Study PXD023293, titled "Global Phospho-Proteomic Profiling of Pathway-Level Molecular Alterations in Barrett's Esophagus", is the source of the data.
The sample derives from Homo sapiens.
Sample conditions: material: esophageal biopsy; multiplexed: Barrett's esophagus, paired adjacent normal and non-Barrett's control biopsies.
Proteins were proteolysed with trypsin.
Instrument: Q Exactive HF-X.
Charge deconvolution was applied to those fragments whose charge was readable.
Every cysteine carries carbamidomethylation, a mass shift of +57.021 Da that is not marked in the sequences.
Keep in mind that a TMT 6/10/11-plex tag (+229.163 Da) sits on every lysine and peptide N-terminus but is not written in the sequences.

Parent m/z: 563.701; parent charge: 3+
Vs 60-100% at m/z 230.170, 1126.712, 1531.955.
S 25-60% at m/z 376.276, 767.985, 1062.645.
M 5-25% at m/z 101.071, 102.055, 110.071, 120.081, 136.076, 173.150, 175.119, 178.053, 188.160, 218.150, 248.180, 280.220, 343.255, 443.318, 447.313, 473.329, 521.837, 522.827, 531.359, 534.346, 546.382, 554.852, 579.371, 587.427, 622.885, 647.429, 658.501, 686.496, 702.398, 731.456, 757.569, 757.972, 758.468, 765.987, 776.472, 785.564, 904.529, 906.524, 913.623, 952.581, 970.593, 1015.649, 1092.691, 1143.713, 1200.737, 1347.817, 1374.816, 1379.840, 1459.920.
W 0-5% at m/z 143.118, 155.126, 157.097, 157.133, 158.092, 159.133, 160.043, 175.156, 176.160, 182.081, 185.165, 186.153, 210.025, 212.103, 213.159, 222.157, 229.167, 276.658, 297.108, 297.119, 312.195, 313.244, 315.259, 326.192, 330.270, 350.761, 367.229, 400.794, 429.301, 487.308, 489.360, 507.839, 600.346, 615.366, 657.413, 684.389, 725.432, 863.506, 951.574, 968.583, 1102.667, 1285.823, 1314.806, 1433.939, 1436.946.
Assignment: KVVQETGIK, probability 0.99
Modifications: only the fixed ones
Calculated mass: 1688.0805 Da
Bond coverage: 8 of 8
Source protein: Integrator complex subunit 6 (INTS6, Q9UL03)
Residues: 477-485
Species: Homo sapiens
Precursor neutral mass: 1688.081 Da
Fragment matches:
230.170,tag ion
376.276,y1
647.429,y4
686.496,b2
785.564,b3
658.501,a2
587.427,b1
913.623,b4
757.569,a3
1200.737,b7
546.382,y3
521.837,b5(2+)
758.468,y5-18
776.472,y5
101.071,immonium Q
102.055,immonium E
1143.713,b6
904.529,y6
489.360,y2
657.413,b8(2+)
1102.667,y8